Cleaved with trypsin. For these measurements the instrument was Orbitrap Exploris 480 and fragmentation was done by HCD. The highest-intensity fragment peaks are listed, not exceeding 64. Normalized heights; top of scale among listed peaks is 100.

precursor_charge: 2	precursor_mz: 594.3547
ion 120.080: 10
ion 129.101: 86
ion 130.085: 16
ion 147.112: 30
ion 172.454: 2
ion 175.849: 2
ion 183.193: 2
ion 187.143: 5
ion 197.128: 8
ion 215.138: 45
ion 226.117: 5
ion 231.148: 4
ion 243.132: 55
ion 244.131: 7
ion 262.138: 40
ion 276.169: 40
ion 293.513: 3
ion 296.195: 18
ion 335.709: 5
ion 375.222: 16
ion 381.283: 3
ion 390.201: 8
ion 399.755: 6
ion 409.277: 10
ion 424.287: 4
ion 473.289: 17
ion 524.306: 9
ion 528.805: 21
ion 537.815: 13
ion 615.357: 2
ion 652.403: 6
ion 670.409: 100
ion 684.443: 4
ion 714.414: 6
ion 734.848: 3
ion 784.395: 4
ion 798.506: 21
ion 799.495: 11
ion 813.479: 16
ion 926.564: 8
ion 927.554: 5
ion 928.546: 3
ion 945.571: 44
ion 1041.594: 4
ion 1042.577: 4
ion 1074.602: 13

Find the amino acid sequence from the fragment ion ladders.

Precursor (2+) at m/z 594.3547: neutral mass 1186.695 Da.

Reading the y ions from the C-terminus, with water plus a proton (19.018) as the start:
y1 147.112: +128.094 = K
y2 262.138: +115.026 = D
y3 375.222: +113.084 = L/I
y 670.409: +295.187 = a gap, left open
y 798.506: +128.097 = K
y 945.571: +147.065 = F
y 1074.602: +129.031 = E
Whole peptide (MH+) minus the last y ion: 113.10 = L/I

Starting from a proton (1.007), the b series reads from the N-terminus:
b2 243.132: +242.125 = a gap (could be E + L/I, or K + N, in either order)
b3 390.201: +147.069 = F
b 714.414: +324.213 = a gap, left open
b 813.479: +99.065 = V
b 926.564: +113.085 = L/I
b 1041.594: +115.030 = D
From the last b ion to the whole peptide (MH+ - H2O): 128.10 = K

b 714.414 plus y 670.409 differs from the neutral mass plus two protons by 196.11 = a gap (could be P + V, in either order)

Putting the steps together: LEFK(196.11 Da)VLDK. This is not a full sequence. Each L may be isoleucine.

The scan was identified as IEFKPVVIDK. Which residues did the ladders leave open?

196.11 Da is PV, whose residues add up to 196.121.
Whole peptide: calculated 1186.696 Da, measured 1186.695.

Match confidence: confident, 99%
Assigned peaks: 120.080 F immonium, 129.101 y1-H2O, 130.085 y1-NH3, 147.112 y1, 197.128 int PV, 215.138 a2, 243.132 b2, 244.131 y2-H2O, 262.138 y2, 276.169 int FK, 296.195 int PVV, 335.709 y6++, 375.222 y3, 390.201 b3, 399.755 y7++, 409.277 int PVVI, 424.287 int KPVV, 473.289 y8++, 524.306 int PVVID, 528.805 y9-H2O++, 537.815 y9++, 652.403 y6-H2O, 670.409 y6, 714.414 b6, 798.506 y7, 813.479 b7, 926.564 b8, 927.554 y8-H2O, 928.546 y8-NH3, 945.571 y8, 1041.594 b9, 1074.602 y9